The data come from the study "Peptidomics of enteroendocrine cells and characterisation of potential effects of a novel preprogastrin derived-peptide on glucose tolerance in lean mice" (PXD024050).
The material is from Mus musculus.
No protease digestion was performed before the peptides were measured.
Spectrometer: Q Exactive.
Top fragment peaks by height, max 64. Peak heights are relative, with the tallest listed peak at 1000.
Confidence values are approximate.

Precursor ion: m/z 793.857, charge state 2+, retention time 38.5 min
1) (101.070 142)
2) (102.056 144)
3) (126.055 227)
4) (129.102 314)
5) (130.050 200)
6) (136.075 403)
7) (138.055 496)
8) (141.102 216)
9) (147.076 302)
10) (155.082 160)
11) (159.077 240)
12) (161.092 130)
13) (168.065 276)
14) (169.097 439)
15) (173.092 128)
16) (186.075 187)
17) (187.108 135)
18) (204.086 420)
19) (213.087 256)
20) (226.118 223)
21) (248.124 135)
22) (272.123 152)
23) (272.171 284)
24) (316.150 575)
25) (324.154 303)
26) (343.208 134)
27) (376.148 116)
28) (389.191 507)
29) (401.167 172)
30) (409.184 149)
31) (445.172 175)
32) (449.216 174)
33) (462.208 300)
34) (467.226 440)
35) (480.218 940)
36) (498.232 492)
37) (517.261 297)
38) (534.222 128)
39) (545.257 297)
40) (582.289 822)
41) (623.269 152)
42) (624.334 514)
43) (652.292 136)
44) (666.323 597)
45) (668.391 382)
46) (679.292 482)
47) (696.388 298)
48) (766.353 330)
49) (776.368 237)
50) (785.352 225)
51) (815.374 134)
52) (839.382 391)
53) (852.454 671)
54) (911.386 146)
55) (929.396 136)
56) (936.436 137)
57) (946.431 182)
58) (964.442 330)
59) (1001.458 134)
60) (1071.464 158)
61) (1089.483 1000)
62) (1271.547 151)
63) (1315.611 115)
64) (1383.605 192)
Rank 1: TGGGPGAPPGSQPDYSAA, probable, 90%
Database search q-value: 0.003
Protein match: Far upstream element-binding protein 2 (Khsrp, Q3U0V1)
Location: 661-678
Measured neutral mass: 1585.699 Da
Order not shown by the fragments: T1-G2, G3-A7, P8-Q12, P13-Y15
Peak annotations:
1) (101.070 142) imm. Q
2) (102.056 144) n/a
3) (126.055 227) n/a
4) (129.102 314) n/a
5) (130.050 200) n/a
6) (136.075 403) imm. Y
7) (138.055 496) n/a
8) (141.102 216) n/a
9) (147.076 302) n/a
10) (155.082 160) n/a
11) (159.077 240) b2
12) (161.092 130) y2
13) (168.065 276) n/a
14) (169.097 439) n/a
15) (173.092 128) n/a
16) (186.075 187) n/a
17) (187.108 135) n/a
18) (204.086 420) n/a
19) (213.087 256) n/a
20) (226.118 223) int(PGA)
21) (248.124 135) y3
22) (272.123 152) n/a
23) (272.171 284) n/a
24) (316.150 575) n/a
25) (324.154 303) n/a
26) (343.208 134) n/a
27) (376.148 116) int(PDY)
28) (389.191 507) n/a
29) (401.167 172) n/a
30) (409.184 149) b6-H2O
31) (445.172 175) n/a
32) (449.216 174) n/a
33) (462.208 300) n/a
34) (467.226 440) int(PPGSQ)
35) (480.218 940) b7-H2O
36) (498.232 492) b7
37) (517.261 297) n/a
38) (534.222 128) int(PDYSA)
39) (545.257 297) n/a
40) (582.289 822) n/a
41) (623.269 152) y6
42) (624.334 514) n/a
43) (652.292 136) n/a
44) (666.323 597) n/a
45) (668.391 382) n/a
46) (679.292 482) n/a
47) (696.388 298) n/a
48) (766.353 330) n/a
49) (776.368 237) n/a
50) (785.352 225) parent-NH3 2+
51) (815.374 134) n/a
52) (839.382 391) n/a
53) (852.454 671) n/a
54) (911.386 146) n/a
55) (929.396 136) n/a
56) (936.436 137) n/a
57) (946.431 182) b12-H2O
58) (964.442 330) b12
59) (1001.458 134) n/a
60) (1071.464 158) y11-H2O
61) (1089.483 1000) y11
62) (1271.547 151) n/a
63) (1315.611 115) n/a
64) (1383.605 192) n/a